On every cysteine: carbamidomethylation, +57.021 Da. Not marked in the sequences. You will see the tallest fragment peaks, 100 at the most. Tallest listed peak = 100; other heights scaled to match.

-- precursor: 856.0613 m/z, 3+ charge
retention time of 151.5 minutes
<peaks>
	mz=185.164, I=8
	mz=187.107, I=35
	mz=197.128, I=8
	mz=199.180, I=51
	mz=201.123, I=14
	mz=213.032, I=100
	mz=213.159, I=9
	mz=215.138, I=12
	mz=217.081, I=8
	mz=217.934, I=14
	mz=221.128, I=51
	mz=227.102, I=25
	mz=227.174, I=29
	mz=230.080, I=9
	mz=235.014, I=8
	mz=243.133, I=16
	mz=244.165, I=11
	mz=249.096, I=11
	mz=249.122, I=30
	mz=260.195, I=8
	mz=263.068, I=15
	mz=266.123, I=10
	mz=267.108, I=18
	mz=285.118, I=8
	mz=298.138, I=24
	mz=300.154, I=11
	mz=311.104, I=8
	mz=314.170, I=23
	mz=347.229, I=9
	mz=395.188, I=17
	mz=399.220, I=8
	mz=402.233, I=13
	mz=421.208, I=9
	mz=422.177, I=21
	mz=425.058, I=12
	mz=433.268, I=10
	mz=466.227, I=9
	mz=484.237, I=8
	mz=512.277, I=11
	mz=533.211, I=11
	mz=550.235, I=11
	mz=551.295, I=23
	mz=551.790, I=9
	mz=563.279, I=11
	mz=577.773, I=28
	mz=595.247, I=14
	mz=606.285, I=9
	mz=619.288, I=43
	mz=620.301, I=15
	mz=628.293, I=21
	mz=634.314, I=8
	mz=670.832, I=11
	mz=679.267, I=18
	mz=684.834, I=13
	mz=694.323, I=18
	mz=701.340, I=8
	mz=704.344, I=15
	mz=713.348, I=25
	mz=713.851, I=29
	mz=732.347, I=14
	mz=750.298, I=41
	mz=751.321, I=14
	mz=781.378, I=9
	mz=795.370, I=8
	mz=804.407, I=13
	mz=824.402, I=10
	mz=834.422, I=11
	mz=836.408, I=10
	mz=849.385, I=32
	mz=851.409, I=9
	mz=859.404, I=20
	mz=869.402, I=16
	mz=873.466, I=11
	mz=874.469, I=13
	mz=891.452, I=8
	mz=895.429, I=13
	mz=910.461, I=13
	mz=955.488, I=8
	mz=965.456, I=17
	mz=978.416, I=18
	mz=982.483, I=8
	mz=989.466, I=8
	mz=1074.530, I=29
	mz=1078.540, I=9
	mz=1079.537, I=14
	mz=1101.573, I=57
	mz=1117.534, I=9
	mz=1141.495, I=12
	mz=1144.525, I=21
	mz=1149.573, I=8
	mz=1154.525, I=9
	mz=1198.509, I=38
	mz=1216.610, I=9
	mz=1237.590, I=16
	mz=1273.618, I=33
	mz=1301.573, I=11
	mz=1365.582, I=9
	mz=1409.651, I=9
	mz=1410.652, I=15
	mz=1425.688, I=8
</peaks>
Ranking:
1) TFFAHQHLGDTLGYEVAEQHEH [99%]
Modified residues: none
Chemical formula: C115H160N32O36
Calculated monoisotopic mass: 2565.1673 Da
Precursor error: -2.0 ppm
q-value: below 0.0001
Taxon: Danio rerio
Measured neutral mass: 2565.162 Da
Explained peaks:
- 221.13: a(2)
- 249.12: b(2)
- 267.11: y(2)-H2O
- 285.12: y(2)
- 300.15: int. EVA
- 422.18: y(3)
- 533.21: y(4)-NH3
- 550.24: y(4)
- 577.77: b(10)++
- 619.29: b(11)-H2O++
- 628.29: b(11)++
- 679.27: y(5)
- 684.83: b(12)++
- 704.34: b(13)-H2O++
- 713.35: b(13)++
- 713.85: b(13)++ isotope
- 732.35: b(6)
- 849.39: y(7)
- 851.41: b(7)-H2O
- 859.40: b(15)++
- 869.40: b(7)
- 965.46: b(8)-NH3
- 978.42: y(8)
- 982.48: b(8)
- 1141.50: y(9)
- 1154.53: b(10)
- 1198.51: y(10)
- 1237.59: b(11)-H2O
- 1425.69: b(13)

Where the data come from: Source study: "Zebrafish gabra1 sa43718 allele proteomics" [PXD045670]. The biological material was derived from Danio rerio. The digesting enzyme was trypsin. Recorded on Q Exactive.